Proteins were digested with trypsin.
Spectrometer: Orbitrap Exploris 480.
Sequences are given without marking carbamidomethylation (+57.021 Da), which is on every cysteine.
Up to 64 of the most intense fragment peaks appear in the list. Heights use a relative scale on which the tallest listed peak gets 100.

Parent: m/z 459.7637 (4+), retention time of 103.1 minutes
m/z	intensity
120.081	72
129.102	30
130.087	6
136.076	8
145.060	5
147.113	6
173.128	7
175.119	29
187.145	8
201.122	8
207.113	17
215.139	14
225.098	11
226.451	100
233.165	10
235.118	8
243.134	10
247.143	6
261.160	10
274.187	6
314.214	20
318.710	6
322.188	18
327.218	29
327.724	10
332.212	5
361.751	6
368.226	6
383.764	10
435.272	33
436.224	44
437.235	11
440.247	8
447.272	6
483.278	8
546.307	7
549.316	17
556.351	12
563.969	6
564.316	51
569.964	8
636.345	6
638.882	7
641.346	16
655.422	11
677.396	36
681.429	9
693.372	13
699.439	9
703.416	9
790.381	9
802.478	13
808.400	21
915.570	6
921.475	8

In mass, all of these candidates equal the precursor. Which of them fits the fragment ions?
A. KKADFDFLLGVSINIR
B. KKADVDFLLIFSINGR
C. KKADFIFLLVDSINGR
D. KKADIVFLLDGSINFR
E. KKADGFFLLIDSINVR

Selected: D, KKADIVFLLDGSINFR. Matched b and y ions: 2 for A, 4 for B, 5 for C, 13 for D and 3 for E.

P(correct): 99%
Annotation:
mz,ion
120.081,immonium F
129.102,b2++
175.119,y1
322.188,y2
436.224,y3
549.316,y4
556.351,b5
636.345,y5
655.422,b6
693.372,y6
790.381,y7-H2O
802.478,b7
808.400,y7
915.570,b8
921.475,y8
Looks chimeric with: EKKVTILELFR (3+, m/z 459.28): y3 435.272, y4 564.316, y5 677.396, b6 699.439